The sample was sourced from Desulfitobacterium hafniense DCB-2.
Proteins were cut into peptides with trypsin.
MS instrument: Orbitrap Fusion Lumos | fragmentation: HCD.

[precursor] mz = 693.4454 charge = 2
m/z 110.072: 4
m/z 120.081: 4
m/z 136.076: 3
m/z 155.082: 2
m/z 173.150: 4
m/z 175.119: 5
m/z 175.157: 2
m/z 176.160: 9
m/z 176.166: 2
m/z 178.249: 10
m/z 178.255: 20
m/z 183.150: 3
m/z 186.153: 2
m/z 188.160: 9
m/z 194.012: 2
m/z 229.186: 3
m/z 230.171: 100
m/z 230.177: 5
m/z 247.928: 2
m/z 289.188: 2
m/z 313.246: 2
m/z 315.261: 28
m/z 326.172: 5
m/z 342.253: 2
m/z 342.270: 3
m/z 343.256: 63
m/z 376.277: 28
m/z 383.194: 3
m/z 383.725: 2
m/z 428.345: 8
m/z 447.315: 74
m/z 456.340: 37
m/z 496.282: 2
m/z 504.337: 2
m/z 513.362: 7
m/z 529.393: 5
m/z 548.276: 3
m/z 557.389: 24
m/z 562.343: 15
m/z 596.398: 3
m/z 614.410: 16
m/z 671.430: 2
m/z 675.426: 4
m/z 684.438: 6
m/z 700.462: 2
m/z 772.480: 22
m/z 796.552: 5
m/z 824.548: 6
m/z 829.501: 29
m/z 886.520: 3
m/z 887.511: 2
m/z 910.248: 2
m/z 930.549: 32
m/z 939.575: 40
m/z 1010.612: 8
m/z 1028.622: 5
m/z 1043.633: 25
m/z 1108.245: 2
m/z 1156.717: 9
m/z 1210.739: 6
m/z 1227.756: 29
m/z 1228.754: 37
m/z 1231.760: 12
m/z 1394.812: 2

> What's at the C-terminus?
Lysine [K].

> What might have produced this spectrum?
[TMT6plex]-LLTGPLDAK[TMT6plex] (prob. 99%)

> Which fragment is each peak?
155.08 GP internal, 230.17 whole tag, 315.26 a1+, 326.17 PLD internal, 343.26 b1+, 376.28 y1+, 383.19 GPLD internal, 428.35 a2+, 447.32 y2+, 456.34 b2+, 529.39 a3+, 557.39 b3+, 562.34 y3+, 596.40 b4-H2O+, 614.41 b4+, 675.43 y4+, 684.44 precursor-H2O++, 772.48 y5+, 796.55 a6+, 824.55 b6+, 829.50 y6+, 930.55 y7+, 939.58 b7+, 1010.61 b8+, 1043.63 y8+

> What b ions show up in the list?
b1, b2, b3, b4, b6, b7 and b8.

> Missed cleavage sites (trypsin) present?
Zero missed sites.

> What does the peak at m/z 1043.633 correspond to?
You are looking at y8+ at m/z 1043.633, which corresponds to the last 8 residues (LTGPLDAK), charge 1+.

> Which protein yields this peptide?
DUF4317 family protein (Dhaf_2494, B8FUA8), residues 63 to 71.